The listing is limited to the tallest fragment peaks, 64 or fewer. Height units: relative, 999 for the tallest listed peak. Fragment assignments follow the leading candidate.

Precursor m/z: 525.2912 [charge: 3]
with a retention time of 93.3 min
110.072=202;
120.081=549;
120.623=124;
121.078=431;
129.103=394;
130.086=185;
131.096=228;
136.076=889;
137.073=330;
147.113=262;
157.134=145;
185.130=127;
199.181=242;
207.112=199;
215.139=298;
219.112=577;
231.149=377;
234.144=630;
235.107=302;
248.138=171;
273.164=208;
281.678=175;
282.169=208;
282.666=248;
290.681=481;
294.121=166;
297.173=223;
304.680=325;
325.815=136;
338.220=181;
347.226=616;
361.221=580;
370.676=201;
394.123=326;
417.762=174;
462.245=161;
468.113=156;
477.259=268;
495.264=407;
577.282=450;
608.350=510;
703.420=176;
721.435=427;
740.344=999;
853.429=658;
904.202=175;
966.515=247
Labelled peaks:
y1 147.113
y2 234.144
y3 347.226
y5 577.282
y6 740.344
y6^2 370.676
y7 853.429
y8 966.515
b4 495.264
b4^2 248.138
b5 608.350
b5^2 304.680
b6 721.435
b6^2 361.221
b7^2 417.762
y1-H2O 129.103
y1-NH3 130.086
b2-H2O^2 120.081
b4-H2O 477.259
b6-H2O 703.420
TL internal 215.139
YDD internal 394.123
imm(H) 110.072
imm(Y) 136.076
Peptide candidates:
#1 KQHTLIIYDDLSK - 99%
Modified residues: none
Molecular formula: C71H116N18O22
Monoisotopic mass: 1572.8512 Da
Cleavages seen: 8 of 12
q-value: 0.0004
Protein's organism: Physcomitrium patens

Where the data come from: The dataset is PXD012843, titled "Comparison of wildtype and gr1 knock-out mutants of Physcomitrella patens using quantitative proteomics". Taxon: Physcomitrium patens. The sample: material: protonema; treatment: low light; mixed genotypes: wild type background (plastid roGFP2 sensor line) and gr1 knockout. Digest: trypsin. Instrument: Q Exactive (fragmentation by HCD).